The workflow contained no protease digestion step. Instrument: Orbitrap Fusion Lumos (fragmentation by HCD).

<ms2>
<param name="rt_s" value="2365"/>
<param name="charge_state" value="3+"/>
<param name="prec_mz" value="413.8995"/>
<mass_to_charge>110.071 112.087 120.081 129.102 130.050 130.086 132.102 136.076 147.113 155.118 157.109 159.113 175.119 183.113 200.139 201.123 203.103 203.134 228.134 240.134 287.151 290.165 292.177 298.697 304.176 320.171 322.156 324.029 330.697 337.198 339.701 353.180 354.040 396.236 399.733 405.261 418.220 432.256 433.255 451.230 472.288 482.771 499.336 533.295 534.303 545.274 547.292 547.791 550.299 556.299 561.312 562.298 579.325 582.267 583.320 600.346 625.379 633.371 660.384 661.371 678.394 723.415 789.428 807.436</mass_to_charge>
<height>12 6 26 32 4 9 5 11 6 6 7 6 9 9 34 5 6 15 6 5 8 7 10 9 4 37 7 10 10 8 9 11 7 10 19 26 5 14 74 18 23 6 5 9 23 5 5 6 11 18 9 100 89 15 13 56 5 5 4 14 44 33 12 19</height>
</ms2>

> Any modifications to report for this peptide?
No reportable modification.

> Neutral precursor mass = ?
Mass (neutral) 1238.677 Da, computed as (m/z − 1.00728) × 3.

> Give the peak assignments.
147.113: y1 +K; 432.256: y3 +RE; 579.325: y4 +F; 290.165: y4²⁺; 678.394: y5 +V; 339.701: y5²⁺; 807.436: y6 +E; 320.171: b2 +RY; 433.255: b3 +I; 562.298: b4 +E; 661.371: b5 +V; 482.771: b7²⁺ +FR; 547.292: b8²⁺ +E; 129.102: y1-H2O; 130.086: y1-NH3; 561.312: y4-H2O; 660.384: y5-H2O; 330.697: y5-H2O²⁺; 789.428: y6-H2O; 533.295: y8-H2O²⁺; 545.274: b4-NH3; 292.177: a2; 405.261: a3; 534.303: a4; 633.371: a5; 304.176: internal-FR; 112.087: immonium R-NH3; 120.081: immonium F; 136.076: immonium Y; 547.791: b8²⁺ 13C

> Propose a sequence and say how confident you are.
RYIEVFREK, very strong, 99%

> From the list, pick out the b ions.
b2, b3, b4, b5, b7 and b8.